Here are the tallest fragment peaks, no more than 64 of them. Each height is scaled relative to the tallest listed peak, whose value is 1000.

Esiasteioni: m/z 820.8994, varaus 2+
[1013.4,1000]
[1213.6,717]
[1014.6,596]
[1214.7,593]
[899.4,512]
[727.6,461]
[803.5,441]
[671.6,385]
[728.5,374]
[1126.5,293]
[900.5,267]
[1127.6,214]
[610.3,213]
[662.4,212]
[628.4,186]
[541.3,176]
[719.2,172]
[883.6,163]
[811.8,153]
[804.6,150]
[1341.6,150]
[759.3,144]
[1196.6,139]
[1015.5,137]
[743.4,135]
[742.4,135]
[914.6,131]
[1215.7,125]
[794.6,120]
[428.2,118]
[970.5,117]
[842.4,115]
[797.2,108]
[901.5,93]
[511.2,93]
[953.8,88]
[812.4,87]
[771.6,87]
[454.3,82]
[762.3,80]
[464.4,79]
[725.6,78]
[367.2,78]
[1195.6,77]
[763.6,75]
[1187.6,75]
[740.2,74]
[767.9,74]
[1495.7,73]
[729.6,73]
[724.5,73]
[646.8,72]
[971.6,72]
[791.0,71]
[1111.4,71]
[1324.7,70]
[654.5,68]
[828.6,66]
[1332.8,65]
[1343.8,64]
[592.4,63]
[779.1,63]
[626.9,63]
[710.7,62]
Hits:
* VSIQSLNGDWSSGYK - 99%
PTMs: none; Molecular formula: C72H109N19O25; Mass error: +0.0 ppm; Explained intensity: 61%; Observed mass: 1639.784 Da; Stretches of unproven order: S2-I3, G13-K15
Ion assignments:
367.2 → y(3)
428.2 → b(4)
454.3 → y(4)
541.3 → y(5)
610.3 → b(6)-H2O
628.4 → b(6)
662.4 → y(12)-H2O++
671.6 → y(12)++
724.5 → b(7)-H2O
742.4 → b(7)
771.6 → y(14)++
811.8 → parent-H2O++
842.4 → y(7)
899.4 → y(8)
900.5 → y(8) isotope
914.6 → b(9)
1013.4 → y(9)
1014.6 → y(9) isotope
1126.5 → y(10)
1127.6 → y(10) isotope
1187.6 → b(11)
1195.6 → y(11)-H2O
1196.6 → y(11)-NH3
1213.6 → y(11)
1214.7 → y(11) isotope
1324.7 → y(12)-NH3
1341.6 → y(12)

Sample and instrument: The sample under study is from Clostridioides difficile 050-P50-2011. The sample: material: cells (cytoplasmic proteome); genotype: wild type; treatment: high iron; dose: 15 µM iron; time: exponential growth phase; medium: Clostridium difficile minimal medium (CDMM). Enzyme used for proteolysis: trypsin. Tandem mass spectra were obtained on LTQ Orbitrap Elite by means of CID fragmentation. Fragment tolerance: 0.5 m/z.